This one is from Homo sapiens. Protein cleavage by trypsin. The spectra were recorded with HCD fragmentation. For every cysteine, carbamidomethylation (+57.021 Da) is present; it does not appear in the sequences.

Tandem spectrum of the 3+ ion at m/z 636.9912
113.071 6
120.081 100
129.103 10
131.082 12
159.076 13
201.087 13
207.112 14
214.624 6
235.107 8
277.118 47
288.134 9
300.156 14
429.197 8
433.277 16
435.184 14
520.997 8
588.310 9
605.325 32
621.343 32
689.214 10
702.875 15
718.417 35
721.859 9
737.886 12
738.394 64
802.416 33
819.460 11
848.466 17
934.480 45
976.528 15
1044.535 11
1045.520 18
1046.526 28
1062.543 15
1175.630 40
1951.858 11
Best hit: ASFEAEVIQDTIGDTGKK - confident, 99%
Bonds covered: 10 of 17 | Protein: Storkhead-box protein 1 (STOX1, Q6ZVD7) | Protein's organism: Homo sapiens | Precursor neutral mass: 1907.952 Da | Order not shown by the fragments: A1-S2, A5-V7, G13-D14, T15-K18
Fragment annotation: 120.081 [imm F], 277.118 [int(FE)], 934.480 [y9], 1175.630 [y11], 718.417 [y7], 802.416 [y15²⁺], 605.325 [y6], 1045.520 [y10-NH3], 433.277 [y4], 1062.543 [y10], 300.156 [int(AEV)], 207.112 [int(SF-CO)], 435.184 [b4], 201.087 [int(EA)], 159.076 [b2], 737.886 [y14²⁺], 131.082 [a2], 1044.535 [y10-H2O], 819.460 [y8], 129.103 [y1-H2O], 288.134 [b3-H2O], 588.310 [y11²⁺], 235.107 [int(SF)], 429.197 [int(EAEV)]